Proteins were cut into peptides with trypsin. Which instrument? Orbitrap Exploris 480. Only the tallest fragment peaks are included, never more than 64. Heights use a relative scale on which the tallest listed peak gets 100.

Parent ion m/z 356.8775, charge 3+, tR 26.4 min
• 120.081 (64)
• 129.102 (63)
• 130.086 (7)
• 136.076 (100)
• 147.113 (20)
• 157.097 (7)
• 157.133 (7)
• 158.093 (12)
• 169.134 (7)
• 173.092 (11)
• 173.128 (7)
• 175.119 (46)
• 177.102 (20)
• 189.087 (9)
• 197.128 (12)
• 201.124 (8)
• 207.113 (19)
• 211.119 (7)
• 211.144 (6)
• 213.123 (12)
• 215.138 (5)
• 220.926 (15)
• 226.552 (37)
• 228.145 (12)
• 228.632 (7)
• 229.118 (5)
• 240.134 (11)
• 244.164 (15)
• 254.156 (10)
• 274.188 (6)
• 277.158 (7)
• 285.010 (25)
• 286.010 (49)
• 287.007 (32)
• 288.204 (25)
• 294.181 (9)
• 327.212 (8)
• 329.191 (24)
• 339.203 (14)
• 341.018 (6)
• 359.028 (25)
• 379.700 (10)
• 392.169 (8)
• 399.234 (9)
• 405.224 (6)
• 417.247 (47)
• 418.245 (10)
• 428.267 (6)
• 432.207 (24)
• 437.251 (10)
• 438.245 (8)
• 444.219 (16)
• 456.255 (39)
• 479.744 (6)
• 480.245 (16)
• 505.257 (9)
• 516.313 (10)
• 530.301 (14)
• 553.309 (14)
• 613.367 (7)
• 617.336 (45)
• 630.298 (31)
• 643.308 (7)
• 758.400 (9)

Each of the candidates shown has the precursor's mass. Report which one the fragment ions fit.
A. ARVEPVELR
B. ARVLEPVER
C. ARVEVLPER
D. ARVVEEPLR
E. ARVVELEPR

It's A: ARVEPVELR. A count of matched b and y ions gives 11 for A, 3 for B, 6 for C, 4 for D and 4 for E.

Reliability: firm, 99%
What each peak is: y1-NH3 = 158.093; y1 = 175.119; b2-NH3 = 211.119; b2 = 228.145; b4^2+ = 228.632; b5^2+ = 277.158; y2 = 288.204; b3 = 327.212; y3-H2O = 399.234; y3 = 417.247; b4-H2O = 438.245; b4 = 456.255; y4 = 516.313; b5 = 553.309; y5 = 613.367